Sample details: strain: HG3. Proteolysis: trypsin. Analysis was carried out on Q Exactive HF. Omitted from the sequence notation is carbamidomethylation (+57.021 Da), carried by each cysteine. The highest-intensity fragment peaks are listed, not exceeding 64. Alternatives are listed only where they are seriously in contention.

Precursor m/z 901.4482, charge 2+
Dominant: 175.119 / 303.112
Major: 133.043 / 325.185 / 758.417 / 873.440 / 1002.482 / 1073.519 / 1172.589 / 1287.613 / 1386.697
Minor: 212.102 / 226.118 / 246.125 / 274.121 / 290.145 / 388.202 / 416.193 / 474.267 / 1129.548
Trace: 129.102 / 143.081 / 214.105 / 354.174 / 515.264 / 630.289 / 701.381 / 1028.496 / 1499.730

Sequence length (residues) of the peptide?
Residues: 17.

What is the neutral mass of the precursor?
In daltons, 1800.882, from (m/z − 1.00728) × 2.

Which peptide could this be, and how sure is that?
AACIVDVAEDGQVAIDR, fairly high

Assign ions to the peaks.
133.043 → Imm-C(cam)
143.081 → b2
175.119 → y1
246.125 → int(CI-CO)
274.121 → int(CI)
290.145 → y2
303.112 → b3
388.202 → a4
416.193 → b4
474.267 → y4
515.264 → b5
630.289 → b6
758.417 → y7
873.440 → y8
1002.482 → y9
1073.519 → y10
1172.589 → y11
1287.613 → y12

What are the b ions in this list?
b2, b3, b4, b5 and b6.

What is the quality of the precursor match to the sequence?
m/z (calc) = 901.4411; error = +7.9 ppm.

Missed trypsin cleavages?
It has none.